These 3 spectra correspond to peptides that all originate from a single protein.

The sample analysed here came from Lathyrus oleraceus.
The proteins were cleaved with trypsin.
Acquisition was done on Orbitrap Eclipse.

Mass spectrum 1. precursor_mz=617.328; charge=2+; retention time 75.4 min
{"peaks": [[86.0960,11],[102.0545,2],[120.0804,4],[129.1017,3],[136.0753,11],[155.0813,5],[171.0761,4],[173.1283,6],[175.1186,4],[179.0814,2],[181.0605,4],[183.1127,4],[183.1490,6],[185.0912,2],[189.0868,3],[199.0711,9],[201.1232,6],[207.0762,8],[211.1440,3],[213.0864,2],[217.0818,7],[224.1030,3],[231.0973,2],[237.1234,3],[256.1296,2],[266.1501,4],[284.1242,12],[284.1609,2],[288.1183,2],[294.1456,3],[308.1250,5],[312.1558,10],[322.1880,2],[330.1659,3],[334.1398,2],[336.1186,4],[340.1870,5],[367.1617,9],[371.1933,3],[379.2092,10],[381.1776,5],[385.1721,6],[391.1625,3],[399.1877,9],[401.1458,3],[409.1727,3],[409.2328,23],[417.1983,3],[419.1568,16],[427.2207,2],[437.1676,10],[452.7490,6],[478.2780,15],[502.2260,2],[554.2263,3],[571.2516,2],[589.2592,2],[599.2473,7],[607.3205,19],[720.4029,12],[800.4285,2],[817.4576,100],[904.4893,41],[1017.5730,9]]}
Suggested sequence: ESLSPLEVGFR 99%
Matched peaks: 86.0960: Imm-L/I, 102.0545: a1, 120.0804: Imm-F, 173.1283: internal SL-CO, 175.1186: y1, 183.1127: internal SL-H2O, 183.1490: internal PL-CO, 185.0912: internal SP, 189.0868: a2, 199.0711: b2-H2O, 201.1232: internal SL, 211.1440: internal PL, 217.0818: b2, 312.1558: b3-H2O, 322.1880: y2, 330.1659: b3, 340.1870: internal PLE, 379.2092: y3, 399.1877: b4-H2O, 409.2328: y7++, 417.1983: b4, 427.2207: internal SPLE, 452.7490: y8++, 478.2780: y4, 607.3205: y5, 720.4029: y6, 800.4285: y7-NH3, 817.4576: y7, 904.4893: y8, 1017.5730: y9

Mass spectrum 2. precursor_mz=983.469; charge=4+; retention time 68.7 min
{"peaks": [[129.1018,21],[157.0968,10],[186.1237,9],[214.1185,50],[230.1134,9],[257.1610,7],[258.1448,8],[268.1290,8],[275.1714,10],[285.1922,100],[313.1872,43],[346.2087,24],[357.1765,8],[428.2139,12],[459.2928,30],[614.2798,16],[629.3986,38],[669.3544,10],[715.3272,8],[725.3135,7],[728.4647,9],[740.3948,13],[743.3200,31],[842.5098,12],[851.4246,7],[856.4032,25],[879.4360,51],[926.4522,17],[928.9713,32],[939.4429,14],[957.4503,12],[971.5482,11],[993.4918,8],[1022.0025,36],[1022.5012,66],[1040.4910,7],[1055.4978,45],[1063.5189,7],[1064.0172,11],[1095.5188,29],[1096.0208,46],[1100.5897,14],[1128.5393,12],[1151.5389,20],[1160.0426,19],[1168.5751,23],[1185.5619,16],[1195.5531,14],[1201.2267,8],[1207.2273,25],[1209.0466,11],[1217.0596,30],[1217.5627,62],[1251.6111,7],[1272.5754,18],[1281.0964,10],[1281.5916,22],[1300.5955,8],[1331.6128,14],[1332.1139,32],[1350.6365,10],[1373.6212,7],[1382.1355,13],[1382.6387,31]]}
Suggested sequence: VGGVPTSAAGEEITTQNEM[+15.9949]GEVGNDENKEENVGILAQK 99%
Matched peaks: 129.1018: a2, 157.0968: b2, 186.1237: a3, 214.1185: b3, 230.1134: internal TQ, 257.1610: y2-H2O, 258.1448: y2-NH3, 275.1714: y2, 285.1922: a4, 313.1872: b4, 346.2087: y3, 357.1765: internal PTSA, 428.2139: internal PTSAA, 459.2928: y4, 629.3986: y6, 669.3544: b8, 728.4647: y7, 740.3948: b9, 842.5098: y8, 879.4360: y16++, 926.4522: b11, 928.9713: y17++, 971.5482: y9, 993.4918: y18++, 1022.0025: y19++, 1022.5012: y19++ isotope, 1055.4978: b12, 1063.5189: y20-CH4SO++, 1064.0172: y20-CH4SO++ isotope, 1095.5188: y20++, 1096.0208: y20++ isotope, 1100.5897: y10, 1151.5389: y21-NH3++, 1160.0426: y21++, 1168.5751: b13, 1217.0596: y22++, 1217.5627: y22++ isotope, 1251.6111: b14-H2O, 1272.5754: y23-NH3++, 1281.0964: y23++, 1281.5916: y23++ isotope, 1331.6128: y24++, 1332.1139: y24++ isotope, 1373.6212: y25-NH3++, 1382.1355: y25++, 1382.6387: y25++ isotope

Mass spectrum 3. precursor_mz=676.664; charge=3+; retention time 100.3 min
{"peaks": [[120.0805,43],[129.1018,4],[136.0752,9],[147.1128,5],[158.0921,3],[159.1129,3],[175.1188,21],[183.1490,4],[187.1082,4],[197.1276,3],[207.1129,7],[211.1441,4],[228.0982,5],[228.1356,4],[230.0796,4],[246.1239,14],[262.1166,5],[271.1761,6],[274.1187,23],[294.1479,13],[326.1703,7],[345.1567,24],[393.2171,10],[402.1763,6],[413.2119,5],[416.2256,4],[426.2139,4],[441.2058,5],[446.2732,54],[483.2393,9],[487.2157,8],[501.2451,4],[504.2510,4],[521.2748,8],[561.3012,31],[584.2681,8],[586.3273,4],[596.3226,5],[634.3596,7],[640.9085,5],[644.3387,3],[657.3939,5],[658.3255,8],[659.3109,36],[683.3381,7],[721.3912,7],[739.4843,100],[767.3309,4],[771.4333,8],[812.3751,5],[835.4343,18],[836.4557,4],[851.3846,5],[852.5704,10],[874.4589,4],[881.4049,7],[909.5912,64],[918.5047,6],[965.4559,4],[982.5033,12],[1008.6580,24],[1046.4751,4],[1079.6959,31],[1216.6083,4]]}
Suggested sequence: VSANDPVESFFNSIQVM[+15.9949]K 99%
Matched peaks: 120.0805: Imm-F, 129.1018: y1-H2O, 147.1128: y1, 159.1129: a2, 187.1082: b2, 294.1479: y2, 326.1703: internal PVE, 393.2171: y3, 483.2393: y8-NH3++, 487.2157: b5, 504.2510: y4-NH3, 521.2748: y4, 584.2681: b6, 634.3596: y5, 657.3939: y6-CH4SO, 683.3381: b7, 721.3912: y6, 771.4333: y7-CH4SO, 812.3751: b8, 835.4343: y7, 881.4049: b9-H2O, 918.5047: y8-CH4SO, 982.5033: y8, 1046.4751: b10, 1216.6083: y10

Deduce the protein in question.
EF-hand domain-containing protein (KIW84_065015, A0A9D4WFK9, Pisum sativum).

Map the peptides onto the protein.
VSANDPVESFFNSIQVMK (2-19), ESLSPLEVGFR (20-30), VGGVPTSAAGEEITTQNEMGEVGNDENKEENVGILAQK (263-300).

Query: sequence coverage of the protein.
They cover 67 of 799 residues (8%).